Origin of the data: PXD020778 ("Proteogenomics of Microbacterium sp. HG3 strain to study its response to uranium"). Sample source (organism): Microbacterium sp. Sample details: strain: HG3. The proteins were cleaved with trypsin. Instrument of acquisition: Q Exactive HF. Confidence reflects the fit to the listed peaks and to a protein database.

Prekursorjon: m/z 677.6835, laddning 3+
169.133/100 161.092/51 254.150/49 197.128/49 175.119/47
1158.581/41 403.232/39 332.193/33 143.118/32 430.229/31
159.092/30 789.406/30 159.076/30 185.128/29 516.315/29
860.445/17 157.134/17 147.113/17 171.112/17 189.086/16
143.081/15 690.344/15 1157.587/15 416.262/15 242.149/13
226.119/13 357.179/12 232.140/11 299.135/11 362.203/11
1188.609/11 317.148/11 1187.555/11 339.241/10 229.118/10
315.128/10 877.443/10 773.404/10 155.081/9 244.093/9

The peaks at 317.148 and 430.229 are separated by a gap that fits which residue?
Subtraction gives 113.081, which matches the residue mass of leucine or isoleucine (L/I) (113.084).

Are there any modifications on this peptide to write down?
None.

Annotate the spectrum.
y1 147.113 | a2 161.092 | b2 189.086 | b3-18 299.135 | int(DQA) 315.128 | b3 317.148 | y3 332.193 | int(QLD) 357.179 | y4 403.232 | b4 430.229 | y5 516.315 | y8 773.404 | y9 860.445 | b18-17^2 877.443 | y12 1188.609

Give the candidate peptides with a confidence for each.
- TSQLDQAVKEASDAAIAANK - confident, 99%

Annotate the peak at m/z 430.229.
For m/z 430.229, the assignment is b4: the first 4 residues (TSQL), charge 1+.